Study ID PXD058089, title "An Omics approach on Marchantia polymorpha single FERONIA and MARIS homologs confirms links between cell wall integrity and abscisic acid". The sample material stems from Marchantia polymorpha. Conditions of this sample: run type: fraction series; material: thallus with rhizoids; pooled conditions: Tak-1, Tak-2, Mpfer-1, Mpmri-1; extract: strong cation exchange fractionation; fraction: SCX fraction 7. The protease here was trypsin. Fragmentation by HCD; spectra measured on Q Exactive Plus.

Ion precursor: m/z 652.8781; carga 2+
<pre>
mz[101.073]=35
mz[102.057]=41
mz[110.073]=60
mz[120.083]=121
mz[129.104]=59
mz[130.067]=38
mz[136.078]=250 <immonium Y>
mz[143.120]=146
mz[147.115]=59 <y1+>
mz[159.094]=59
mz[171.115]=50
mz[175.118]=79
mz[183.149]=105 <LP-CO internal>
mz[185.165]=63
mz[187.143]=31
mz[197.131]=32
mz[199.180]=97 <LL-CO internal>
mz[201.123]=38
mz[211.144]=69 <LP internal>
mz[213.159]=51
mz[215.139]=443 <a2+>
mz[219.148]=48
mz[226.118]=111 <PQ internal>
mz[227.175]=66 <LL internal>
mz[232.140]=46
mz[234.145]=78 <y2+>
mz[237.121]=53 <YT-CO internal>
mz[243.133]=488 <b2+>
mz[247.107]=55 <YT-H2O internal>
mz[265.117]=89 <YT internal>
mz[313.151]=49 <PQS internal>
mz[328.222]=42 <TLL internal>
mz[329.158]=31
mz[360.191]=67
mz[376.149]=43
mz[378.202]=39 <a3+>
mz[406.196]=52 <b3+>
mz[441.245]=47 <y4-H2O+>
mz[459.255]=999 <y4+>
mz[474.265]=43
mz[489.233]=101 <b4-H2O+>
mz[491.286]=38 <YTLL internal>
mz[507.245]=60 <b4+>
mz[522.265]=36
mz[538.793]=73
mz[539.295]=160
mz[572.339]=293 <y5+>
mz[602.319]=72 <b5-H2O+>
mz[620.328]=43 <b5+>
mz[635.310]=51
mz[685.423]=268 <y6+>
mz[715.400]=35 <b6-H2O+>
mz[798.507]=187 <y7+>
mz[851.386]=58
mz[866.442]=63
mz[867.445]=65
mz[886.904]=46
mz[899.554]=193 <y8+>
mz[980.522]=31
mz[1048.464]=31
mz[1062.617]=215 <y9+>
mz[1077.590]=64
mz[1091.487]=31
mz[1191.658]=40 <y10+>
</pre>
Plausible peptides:
1) LEYTLLLPQSK (near certain, 99%)
Mods: none
Monoisotopic mass: 1303.7388 Da
Cleavages seen: 9 of 10
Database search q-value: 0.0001
Protein match: Lipoxygenase domain-containing protein (AXG93_312s1140, A0A176W6R5)
Location: 893-903
Neutral mass: 1303.742 Da